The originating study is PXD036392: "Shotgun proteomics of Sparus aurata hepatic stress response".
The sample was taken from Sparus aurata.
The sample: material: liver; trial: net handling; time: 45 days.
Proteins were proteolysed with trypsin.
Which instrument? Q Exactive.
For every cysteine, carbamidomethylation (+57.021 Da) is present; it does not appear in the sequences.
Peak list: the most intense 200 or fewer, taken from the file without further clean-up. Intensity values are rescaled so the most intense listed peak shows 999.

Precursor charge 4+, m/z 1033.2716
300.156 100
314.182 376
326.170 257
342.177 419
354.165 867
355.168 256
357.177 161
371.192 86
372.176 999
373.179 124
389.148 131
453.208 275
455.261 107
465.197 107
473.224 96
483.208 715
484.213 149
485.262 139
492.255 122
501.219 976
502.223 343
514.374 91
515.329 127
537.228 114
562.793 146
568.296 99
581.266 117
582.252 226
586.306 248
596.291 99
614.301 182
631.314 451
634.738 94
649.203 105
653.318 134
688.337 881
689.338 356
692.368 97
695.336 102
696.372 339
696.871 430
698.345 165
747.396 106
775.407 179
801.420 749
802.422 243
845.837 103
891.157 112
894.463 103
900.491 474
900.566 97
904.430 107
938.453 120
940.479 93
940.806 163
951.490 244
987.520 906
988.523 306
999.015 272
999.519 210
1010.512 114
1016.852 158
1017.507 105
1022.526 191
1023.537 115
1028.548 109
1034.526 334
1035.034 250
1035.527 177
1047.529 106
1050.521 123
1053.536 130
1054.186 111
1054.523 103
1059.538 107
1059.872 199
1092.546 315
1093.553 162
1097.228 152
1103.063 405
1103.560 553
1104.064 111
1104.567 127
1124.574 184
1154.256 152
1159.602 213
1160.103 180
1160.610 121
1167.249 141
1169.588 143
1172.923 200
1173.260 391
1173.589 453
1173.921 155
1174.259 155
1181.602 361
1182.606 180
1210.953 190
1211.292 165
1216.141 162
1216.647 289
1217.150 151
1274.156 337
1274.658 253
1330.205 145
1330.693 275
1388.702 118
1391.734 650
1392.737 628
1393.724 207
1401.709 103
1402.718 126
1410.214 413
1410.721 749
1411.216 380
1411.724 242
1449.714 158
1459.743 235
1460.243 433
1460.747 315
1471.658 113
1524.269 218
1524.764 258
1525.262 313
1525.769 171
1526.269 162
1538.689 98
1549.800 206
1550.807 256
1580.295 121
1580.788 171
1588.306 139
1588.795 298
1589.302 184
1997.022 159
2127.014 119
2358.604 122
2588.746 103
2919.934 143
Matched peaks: 372.18 is b3 | 501.22 is b4 | 987.52 is y10 | 688.34 is y7 | 354.17 is b3-H2O | 801.42 is y8 | 1410.72 is y27^2+i | 483.21 is b4-H2O | 1391.73 is y14 | 1392.74 is y14+i | 1103.56 is y22^2+i | 900.49 is y9 | 1173.59 is y34^3+2i | 631.31 is y6 | 1460.24 is y28^2+i | 696.87 is y14^2+i | 342.18 is int(IGGN) | 1410.21 is y27^2 | 1103.06 is y22^2 | 1173.26 is y34^3+i | 1411.22 is y27^2+2i | 1181.60 is y12 | 689.34 is y7+i | 502.22 is b4+i | 696.37 is y14^2 | 1460.75 is y28^2+2i | 1525.26 is y29^2+2i | 988.52 is y10+i | 1588.80 is y30^2+i | 1216.65 is y24^2+i | 999.02 is y20^2 | 1524.76 is y29^2+i | 355.17 is b3-H2O+i | 1550.81 is y16+i | 586.31 is a5 | 802.42 is y8+i | 1411.72 is y27^2+3i | 1459.74 is y28^2 | 1524.27 is y29^2 | 1159.60 is y23^2 | 999.52 is y20^2+i | 1549.80 is y16 | 1172.92 is y34^3 | 1124.57 is y11 | 1589.30 is y30^2+2i | 614.30 is b5 | 1160.10 is y23^2+i | 1182.61 is y12+i | 775.41 is y16^2 | 1525.77 is y29^2+3i | 940.81 is y27^3+i | 1216.14 is y24^2 | 357.18 is int(QEV) | 1997.02 is y20 | 1173.92 is y34^3+3i | 1217.15 is y24^2+2i | 484.21 is b4-H2O+i | 562.79 is y11^2 | 1330.21 is y26^2 | 1167.25 is b33^3 | 485.26 is y10-H2O^2 | 1588.31 is y30^2 | 653.32 is b6-H2O | 389.15 is int(EVC) | 1104.57 is y22^2+3i | 373.18 is b3+i | 492.26 is int(PLGHS) | 1160.61 is y23^2+2i | 938.45 is b9-NH3 | 1471.66 is b13 | 1104.06 is y22^2+2i | 1401.71 is y27-NH3^2 | 300.16 is int(EIG) | 596.29 is b5-H2O | 473.22 is a4 | 940.48 is y27^3 | 371.19 is int(LQE)
Proposed peptides:
- ELEEIGGNLQEVCLDLLHATAFQGTPLGHSVLGPSSNAR - near certain
Modified residues: only the fixed ones
Precursor mass error: +0.8 ppm
Backbone bonds with an ion: 21 of 38
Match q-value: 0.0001
Protein: Mitochondrial-processing peptidase subunit beta (UQCRC1, A0A671VLZ9)
Residues: 241-279
Taxon: Sparus aurata
Precursor neutral mass: 4129.057 Da